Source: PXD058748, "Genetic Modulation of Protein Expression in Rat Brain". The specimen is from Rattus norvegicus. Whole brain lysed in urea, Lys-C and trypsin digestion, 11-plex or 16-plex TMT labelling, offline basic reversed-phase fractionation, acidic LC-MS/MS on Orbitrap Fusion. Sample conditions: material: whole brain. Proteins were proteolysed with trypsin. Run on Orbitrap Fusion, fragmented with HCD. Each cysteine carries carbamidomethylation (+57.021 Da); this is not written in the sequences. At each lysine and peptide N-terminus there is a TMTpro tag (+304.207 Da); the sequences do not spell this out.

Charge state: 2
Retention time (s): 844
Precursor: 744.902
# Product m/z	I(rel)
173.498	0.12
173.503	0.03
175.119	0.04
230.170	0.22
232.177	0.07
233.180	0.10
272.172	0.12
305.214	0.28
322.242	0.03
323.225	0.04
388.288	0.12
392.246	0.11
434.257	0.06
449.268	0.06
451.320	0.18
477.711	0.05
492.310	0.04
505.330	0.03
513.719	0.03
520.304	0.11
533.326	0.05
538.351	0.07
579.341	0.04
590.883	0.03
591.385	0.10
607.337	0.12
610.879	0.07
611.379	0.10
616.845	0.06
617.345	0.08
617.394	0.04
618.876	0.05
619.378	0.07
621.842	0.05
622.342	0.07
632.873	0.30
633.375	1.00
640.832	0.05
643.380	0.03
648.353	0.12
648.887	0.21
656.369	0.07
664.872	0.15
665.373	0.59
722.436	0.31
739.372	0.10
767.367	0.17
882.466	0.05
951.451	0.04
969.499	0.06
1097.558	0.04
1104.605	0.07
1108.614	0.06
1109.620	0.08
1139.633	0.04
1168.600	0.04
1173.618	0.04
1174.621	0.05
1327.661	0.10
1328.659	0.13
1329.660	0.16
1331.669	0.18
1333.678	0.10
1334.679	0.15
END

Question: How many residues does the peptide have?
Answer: Residues: 9.

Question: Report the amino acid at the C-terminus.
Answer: Residue: lysine (K).

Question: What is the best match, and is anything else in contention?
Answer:
1. SGASCPSSK: 99%

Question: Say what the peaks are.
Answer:
305.21  intact tag
392.25  b1
449.27  b2
451.32  y1
492.31  a3
520.30  b3
538.35  y2
579.34  a4
607.34  b4
722.44  y4
739.37  a5
767.37  b5
882.47  y5
951.45  b7
969.50  y6
1097.56  y8

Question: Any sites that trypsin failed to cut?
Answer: There are none.